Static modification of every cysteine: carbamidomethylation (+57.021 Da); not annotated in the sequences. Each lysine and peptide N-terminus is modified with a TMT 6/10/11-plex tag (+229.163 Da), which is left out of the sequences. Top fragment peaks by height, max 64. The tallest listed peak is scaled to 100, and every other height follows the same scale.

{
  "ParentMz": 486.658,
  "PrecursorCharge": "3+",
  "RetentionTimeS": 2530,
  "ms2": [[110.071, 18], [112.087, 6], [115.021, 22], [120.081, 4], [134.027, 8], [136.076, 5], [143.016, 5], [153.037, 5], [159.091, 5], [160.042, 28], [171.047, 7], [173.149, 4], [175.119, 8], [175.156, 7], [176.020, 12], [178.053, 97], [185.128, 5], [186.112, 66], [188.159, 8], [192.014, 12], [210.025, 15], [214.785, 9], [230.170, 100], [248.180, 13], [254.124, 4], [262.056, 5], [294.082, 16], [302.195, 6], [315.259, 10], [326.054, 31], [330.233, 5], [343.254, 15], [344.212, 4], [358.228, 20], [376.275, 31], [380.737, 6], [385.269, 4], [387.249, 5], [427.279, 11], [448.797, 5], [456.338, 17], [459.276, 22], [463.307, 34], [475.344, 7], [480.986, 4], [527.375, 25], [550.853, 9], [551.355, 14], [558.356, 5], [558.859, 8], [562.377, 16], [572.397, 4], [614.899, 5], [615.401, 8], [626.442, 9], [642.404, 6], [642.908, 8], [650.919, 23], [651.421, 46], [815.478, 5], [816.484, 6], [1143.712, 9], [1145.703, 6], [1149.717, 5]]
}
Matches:
1. LIAVNRVSK, confident
Modifications: only the fixed ones; Chemical formula: C60[13C]8H122N16[15N]2O16; Monoisotopic mass: 1456.9495 Da; Intensity explained: 29%; Bonds covered: 7 of 8
Fragment ions: 376.275 [y1]; 463.307 [y2]; 562.377 [y3]; 558.356 [y8++]; 343.254 [b1]; 456.338 [b2]; 527.375 [b3]; 626.442 [b4]; 448.797 [b6++]; 315.259 [a1]; 112.087 [imm(R-NH3)]; 230.170 [tag ion]

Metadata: Protease used: trypsin.